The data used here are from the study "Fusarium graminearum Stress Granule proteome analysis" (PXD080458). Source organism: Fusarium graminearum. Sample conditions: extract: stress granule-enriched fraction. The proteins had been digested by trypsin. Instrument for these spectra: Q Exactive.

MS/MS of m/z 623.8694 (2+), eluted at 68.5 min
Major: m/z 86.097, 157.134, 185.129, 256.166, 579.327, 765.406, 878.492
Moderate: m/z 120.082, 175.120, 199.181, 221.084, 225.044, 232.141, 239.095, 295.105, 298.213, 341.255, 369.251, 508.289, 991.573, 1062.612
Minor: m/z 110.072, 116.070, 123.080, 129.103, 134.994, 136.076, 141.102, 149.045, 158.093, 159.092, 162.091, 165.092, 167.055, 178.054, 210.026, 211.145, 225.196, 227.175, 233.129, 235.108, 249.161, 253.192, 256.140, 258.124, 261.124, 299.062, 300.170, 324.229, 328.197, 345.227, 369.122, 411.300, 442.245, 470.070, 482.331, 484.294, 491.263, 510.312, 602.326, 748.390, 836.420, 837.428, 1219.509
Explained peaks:
- 86.097: imm. L/I
- 136.076: imm. Y
- 157.134: a2
- 158.093: y1-NH3
- 159.092: imm. W
- 175.120: y1
- 185.129: b2
- 199.181: LL-CO internal
- 227.175: LL internal
- 232.141: y2
- 235.108: AY internal
- 256.166: b3
- 258.124: WA internal
- 298.213: LAL internal
- 300.170: LW internal
- 328.197: y3-NH3
- 341.255: a4
- 345.227: y3
- 369.251: b4
- 411.300: LALL internal
- 482.331: b5
- 484.294: ALLW internal
- 491.263: y4-NH3
- 508.289: y4
- 579.327: y5
- 765.406: y6
- 878.492: y7
- 991.573: y8
- 1062.612: y9
Candidate: ALALLWAYLGR
ID confidence: 99%
Modified residues: none
Calculated monoisotopic mass: 1245.7234 Da
Intensity explained: 77%
Cleavages seen: 9 of 10
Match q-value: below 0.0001
Source protein: J domain-containing protein (FUG_LOCUS103836, A0A2H3FM03)
Protein positions: 318-328
Taxon: Gibberella zeae